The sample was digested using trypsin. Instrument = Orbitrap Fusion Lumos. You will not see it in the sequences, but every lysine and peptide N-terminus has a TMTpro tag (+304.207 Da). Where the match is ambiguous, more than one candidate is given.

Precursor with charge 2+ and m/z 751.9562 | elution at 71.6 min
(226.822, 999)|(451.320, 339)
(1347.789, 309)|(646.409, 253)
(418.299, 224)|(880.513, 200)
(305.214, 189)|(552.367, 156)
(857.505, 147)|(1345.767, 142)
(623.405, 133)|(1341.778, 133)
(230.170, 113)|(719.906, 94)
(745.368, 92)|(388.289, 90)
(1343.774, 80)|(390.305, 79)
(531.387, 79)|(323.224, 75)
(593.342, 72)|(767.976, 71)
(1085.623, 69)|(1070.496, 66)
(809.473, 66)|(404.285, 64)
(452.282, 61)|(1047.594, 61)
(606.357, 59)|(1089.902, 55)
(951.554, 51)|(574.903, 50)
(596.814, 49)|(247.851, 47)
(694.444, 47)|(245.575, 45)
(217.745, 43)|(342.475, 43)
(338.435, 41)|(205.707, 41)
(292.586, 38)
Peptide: LLDYAATK
Confidence in the match: 99%
Modified residues: only the fixed ones; Molecular formula: C57[13C]14H117N11[15N]4O19; Neutral mass: 1501.898 Da
Marked peaks: 451.320: y1; 552.367: y2; 623.405: y3; 694.444: y4; 857.505: y5; 1085.623: y7; 418.299: b1; 531.387: b2; 646.409: b3; 809.473: b4; 880.513: b5; 951.554: b6; 390.305: a1; 305.214: cleaved tag